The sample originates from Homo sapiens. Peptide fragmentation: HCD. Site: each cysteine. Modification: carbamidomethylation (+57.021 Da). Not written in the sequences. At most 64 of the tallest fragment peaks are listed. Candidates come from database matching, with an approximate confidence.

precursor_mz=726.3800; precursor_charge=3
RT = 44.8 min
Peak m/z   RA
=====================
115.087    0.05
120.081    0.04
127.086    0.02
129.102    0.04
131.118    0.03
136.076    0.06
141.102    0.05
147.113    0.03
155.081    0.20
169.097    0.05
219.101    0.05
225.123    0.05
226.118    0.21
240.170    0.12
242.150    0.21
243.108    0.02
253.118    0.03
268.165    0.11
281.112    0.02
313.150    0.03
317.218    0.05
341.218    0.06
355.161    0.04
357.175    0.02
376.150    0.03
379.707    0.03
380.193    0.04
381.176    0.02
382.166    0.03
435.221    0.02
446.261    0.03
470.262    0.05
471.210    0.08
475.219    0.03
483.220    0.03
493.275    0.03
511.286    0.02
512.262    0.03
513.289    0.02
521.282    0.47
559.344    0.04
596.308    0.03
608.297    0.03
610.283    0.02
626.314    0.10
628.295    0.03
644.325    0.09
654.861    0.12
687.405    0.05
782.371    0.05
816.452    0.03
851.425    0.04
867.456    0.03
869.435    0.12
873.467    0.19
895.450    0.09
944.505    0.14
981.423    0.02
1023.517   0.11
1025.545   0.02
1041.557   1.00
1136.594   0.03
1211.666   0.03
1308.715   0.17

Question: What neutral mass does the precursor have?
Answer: By the relation M = (m/z − 1.00728) × 3, M is 2176.118 Da.

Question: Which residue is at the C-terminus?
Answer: Lysine, i.e. K.

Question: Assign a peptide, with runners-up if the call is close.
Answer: IQVESSPQPGLPAGEQLEGLK
Assignment confidence: 90%
Could also be: none found

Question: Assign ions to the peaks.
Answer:
  127.086 int(PG-CO)
  129.102 y1-H2O
  141.102 int(PA-CO)
  147.113 y1
  155.081 int(PG)
  169.097 int(PA)
  225.123 b2-NH3
  226.118 int(PQ)
  242.150 b2
  268.165 int(PGL)
  313.150 int(SPQ)
  317.218 y3
  341.218 b3
  355.161 int(PAGE)
  357.175 int(QVE)
  380.193 int(PQPG)
  446.261 y4
  470.262 b4
  483.220 int(PAGEQ)
  493.275 int(PQPGL)
  521.282 y10++
  559.344 y5
  596.308 int(PAGEQL)
  626.314 b6-H2O
  644.325 b6
  654.861 y13++
  687.405 y6
  816.452 y7
  851.425 b8-H2O
  869.435 b8
  873.467 y8
  944.505 y9
  1023.517 b10
  1041.557 y10
  1136.594 b11
  1211.666 y12
  1308.715 y13